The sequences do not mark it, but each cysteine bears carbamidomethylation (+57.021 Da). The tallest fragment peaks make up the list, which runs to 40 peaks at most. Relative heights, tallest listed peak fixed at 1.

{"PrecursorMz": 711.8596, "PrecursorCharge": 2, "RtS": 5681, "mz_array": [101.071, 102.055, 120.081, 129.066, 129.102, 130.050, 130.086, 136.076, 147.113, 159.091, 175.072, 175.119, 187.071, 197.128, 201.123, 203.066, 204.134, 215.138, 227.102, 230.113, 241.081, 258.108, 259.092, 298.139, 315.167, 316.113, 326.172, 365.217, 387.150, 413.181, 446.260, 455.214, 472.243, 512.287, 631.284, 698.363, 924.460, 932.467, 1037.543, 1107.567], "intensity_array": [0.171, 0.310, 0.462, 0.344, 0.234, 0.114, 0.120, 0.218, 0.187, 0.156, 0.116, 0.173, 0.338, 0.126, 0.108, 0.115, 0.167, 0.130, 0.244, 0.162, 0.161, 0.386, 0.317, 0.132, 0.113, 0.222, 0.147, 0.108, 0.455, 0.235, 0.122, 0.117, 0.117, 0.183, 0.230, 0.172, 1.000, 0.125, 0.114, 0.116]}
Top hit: DSIDGFTQLLEGK [90%]
Molecular formula: C62H99N15O23 | Precursor error: +0.6 ppm | Bonds covered: 5 of 12 | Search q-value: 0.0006 | Protein: ATP synthase subunit beta (atpB, G9FI98) | Position in protein: 437-449 | Species: Phaeocystis antarctica | Observed mass: 1421.705 Da | Specificity: one end was not made by the enzyme
Peak labels: 101.071 -> immonium Q, 102.055 -> immonium E, 120.081 -> immonium F, 129.102 -> y1-18, 130.086 -> y1-17, 147.113 -> y1, 175.072 -> a2, 203.066 -> b2, 204.134 -> y2, 298.139 -> b3-18, 315.167 -> y3-18, 446.260 -> y4, 1107.567 -> y10

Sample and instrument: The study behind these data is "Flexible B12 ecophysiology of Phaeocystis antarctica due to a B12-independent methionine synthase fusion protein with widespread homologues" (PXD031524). Source organism: Phaeocystis antarctica. Proteins were subjected to digestion with trypsin. The instrument in this experiment was Q Exactive.